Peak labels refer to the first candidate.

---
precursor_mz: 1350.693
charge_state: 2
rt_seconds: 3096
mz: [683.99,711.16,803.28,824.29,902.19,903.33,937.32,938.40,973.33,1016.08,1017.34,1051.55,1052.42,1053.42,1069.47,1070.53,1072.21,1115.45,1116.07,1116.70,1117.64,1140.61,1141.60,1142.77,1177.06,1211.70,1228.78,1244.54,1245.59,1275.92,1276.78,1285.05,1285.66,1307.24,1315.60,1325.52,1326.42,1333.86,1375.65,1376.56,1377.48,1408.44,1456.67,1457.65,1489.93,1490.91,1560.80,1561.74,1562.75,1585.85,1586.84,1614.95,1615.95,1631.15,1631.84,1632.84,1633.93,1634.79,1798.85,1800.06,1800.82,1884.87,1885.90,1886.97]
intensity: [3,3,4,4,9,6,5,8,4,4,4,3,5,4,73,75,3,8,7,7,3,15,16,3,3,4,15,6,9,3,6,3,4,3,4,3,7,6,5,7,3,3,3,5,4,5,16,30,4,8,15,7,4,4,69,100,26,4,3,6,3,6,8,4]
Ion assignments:
1069.47  y10
1140.61  y11
1211.70  y12
1456.67  y14
1585.85  y15
1798.85  y17
803.28  b6
902.19  b7
1115.45  b9
1244.54  b10
1375.65  b11
1560.80  b13
1631.84  b14
1884.87  b17
1051.55  y10-H2O
903.33  b7 isotope
1885.90  b17 isotope
Assignment: [+229.1629]-NVSTGDVNVEMNAAPGVDLTQLLN (0.90)
Modifications: a TMT 6/10/11-plex tag on the N-terminus
Chemical formula: C111[13C]4H191N30[15N]O41S
Calculated monoisotopic mass: 2699.3639 Da
Matched intensity: 35%
Bond coverage: 9 of 23
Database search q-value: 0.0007
Protein match: Keratin, type I cytoskeletal 10 (KRT10, P13645)
Protein positions: 296-319
Termini: one end was not made by the enzyme

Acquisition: The sample analysed here came from Homo sapiens. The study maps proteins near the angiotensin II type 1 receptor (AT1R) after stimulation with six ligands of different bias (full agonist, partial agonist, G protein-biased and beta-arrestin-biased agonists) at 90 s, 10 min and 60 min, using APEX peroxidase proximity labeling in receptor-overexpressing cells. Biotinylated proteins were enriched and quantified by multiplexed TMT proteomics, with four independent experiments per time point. Sample details: material: cells (streptavidin-enriched proximity-labeled proteins); genotype: doxycycline-inducible AT1R-APEX overexpression; extract: biotin-streptavidin enrichment; method: TMT multiplexed labeling, Orbitrap. For digestion, trypsin was used. The experiment used CID for fragmentation. The fragment scans are low resolution (about ±0.5 m/z).